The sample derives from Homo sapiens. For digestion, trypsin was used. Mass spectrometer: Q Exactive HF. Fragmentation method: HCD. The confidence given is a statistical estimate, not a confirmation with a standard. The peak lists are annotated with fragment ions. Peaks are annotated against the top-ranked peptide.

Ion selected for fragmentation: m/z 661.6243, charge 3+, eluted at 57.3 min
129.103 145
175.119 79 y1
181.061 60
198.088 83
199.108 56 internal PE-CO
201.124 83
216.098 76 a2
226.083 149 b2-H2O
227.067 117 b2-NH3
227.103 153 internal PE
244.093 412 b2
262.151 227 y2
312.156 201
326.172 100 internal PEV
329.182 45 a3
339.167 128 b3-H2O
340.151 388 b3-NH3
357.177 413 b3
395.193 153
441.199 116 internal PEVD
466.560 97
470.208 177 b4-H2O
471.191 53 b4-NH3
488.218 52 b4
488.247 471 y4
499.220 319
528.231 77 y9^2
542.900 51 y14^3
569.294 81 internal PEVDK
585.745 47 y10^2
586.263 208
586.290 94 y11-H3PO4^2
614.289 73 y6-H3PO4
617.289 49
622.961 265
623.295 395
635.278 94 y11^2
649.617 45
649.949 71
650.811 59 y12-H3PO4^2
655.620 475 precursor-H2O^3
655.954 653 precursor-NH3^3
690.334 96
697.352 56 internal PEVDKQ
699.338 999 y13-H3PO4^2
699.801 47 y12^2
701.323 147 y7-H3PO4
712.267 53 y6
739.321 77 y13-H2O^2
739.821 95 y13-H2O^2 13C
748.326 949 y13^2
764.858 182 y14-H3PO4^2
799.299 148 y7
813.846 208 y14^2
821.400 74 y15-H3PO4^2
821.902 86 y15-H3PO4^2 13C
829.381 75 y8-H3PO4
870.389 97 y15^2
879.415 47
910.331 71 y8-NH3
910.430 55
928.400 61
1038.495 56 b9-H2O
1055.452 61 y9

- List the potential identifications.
  QDIMPEVDKQSGS[Phospho]PESR - confident, 99%